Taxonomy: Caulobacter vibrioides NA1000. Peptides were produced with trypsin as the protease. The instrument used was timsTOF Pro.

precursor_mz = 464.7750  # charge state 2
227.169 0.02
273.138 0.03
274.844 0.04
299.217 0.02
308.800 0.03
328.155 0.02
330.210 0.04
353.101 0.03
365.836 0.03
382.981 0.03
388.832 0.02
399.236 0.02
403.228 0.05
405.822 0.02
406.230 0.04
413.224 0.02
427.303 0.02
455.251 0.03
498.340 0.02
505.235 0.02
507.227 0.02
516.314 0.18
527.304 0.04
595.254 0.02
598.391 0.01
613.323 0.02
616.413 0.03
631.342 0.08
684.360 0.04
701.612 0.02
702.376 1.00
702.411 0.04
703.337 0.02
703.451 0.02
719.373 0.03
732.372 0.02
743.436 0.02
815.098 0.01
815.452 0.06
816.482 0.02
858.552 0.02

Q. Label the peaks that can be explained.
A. y3 +LDR = 403.228; y4 +L = 516.314; y5 +D = 631.342; y6 +A = 702.376; y7 +I = 815.452; y5-H2O = 613.323; y6-H2O = 684.360; y7-H2O^2+ = 399.236

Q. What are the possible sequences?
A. LIADLLDR
Probability: 0.99

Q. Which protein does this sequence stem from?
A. NagC-family transcriptional regulator (CCNA_01870, A0A0H3C8D7), residues 58 to 65.

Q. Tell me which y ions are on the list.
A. y3, y4, y5, y6 and y7.

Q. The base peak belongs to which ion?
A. m/z 702.376 = y6; the last 6 residues (ADLLDR), charge 1+.